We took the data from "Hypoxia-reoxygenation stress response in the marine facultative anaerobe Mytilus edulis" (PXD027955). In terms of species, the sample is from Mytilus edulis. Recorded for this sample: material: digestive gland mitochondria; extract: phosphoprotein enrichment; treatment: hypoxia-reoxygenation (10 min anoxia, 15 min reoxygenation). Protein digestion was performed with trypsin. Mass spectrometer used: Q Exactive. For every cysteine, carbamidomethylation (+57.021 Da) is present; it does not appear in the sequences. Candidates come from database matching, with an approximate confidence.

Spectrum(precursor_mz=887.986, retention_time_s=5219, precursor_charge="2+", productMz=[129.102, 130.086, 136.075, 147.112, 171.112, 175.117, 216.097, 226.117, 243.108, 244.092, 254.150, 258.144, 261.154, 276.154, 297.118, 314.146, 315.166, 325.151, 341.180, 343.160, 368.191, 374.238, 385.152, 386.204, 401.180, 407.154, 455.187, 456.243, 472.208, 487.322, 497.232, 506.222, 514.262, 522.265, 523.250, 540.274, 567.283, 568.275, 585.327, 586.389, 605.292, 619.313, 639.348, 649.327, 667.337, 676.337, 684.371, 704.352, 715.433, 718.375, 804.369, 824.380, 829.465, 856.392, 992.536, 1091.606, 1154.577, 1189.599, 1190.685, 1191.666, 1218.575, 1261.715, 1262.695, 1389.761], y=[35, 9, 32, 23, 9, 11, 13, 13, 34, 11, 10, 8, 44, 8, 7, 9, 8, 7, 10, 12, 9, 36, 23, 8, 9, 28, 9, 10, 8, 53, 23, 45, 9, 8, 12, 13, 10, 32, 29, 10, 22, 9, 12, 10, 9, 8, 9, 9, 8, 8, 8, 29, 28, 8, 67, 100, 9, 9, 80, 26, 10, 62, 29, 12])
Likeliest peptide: LGTNQAVVYNEVLLNK (confidence 0.99)
Formula: C79H131N21O25
Explained intensity: 71%
Cleavages seen: 13 of 15
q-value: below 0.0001
Marked peaks:
147.112 → y1
261.154 → y2
374.238 → y3
487.322 → y4
586.389 → y5
715.433 → y6
829.465 → y7
992.536 → y8
1091.606 → y9
1190.685 → y10
1261.715 → y11
1389.761 → y12
171.112 → b2
386.204 → b4
514.262 → b5
684.371 → b7
129.102 → y1-H2O
130.086 → y1-NH3
254.150 → b3-H2O
368.191 → b4-H2O
497.232 → b5-NH3
567.283 → b6-H2O
568.275 → b6-NH3
667.337 → b7-NH3
216.097 → int TN
243.108 → int NQ
244.092 → int NE
314.146 → int NQA
325.151 → int NEV-H2O
343.160 → int NEV
401.180 → int GTNQ
407.154 → int YNE
456.243 → int NEVL
506.222 → int VYNE
136.075 → imm(Y)